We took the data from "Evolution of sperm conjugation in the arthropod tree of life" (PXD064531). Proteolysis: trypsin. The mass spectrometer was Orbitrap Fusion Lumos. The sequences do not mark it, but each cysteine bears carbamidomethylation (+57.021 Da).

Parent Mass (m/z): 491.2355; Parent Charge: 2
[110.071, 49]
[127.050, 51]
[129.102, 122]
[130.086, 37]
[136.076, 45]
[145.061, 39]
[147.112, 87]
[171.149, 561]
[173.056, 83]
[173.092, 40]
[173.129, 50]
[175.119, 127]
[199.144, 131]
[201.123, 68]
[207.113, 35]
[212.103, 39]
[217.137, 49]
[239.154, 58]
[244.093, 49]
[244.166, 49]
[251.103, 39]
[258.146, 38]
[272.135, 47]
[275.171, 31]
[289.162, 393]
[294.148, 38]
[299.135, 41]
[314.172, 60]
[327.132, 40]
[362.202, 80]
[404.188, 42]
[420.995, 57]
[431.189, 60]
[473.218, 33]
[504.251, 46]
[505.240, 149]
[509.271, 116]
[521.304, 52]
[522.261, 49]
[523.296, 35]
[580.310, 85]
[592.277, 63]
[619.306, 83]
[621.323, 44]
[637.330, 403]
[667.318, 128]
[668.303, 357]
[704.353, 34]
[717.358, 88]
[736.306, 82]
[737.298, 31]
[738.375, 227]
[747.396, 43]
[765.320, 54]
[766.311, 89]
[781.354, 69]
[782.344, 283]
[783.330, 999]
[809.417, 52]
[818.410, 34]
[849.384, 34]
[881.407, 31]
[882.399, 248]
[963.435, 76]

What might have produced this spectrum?
GDATGAFSQK, 0.99

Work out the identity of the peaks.
m/z 129.102: y1-H2O
m/z 130.086: y1-NH3
m/z 145.061: a2
m/z 147.112: y1
m/z 173.056: b2
m/z 244.093: b3
m/z 258.146: y2-NH3
m/z 275.171: y2
m/z 327.132: b4-H2O
m/z 362.202: y3
m/z 509.271: y4
m/z 580.310: y5
m/z 637.330: y6
m/z 738.375: y7
m/z 809.417: y8
Probably co-isolated: VVDYTNNR/2 at m/z 490.74, with y1 175.119, b2 199.144, y2 289.162, b3 314.172, y4 504.251, y5 667.318, y6 782.344, y7 881.407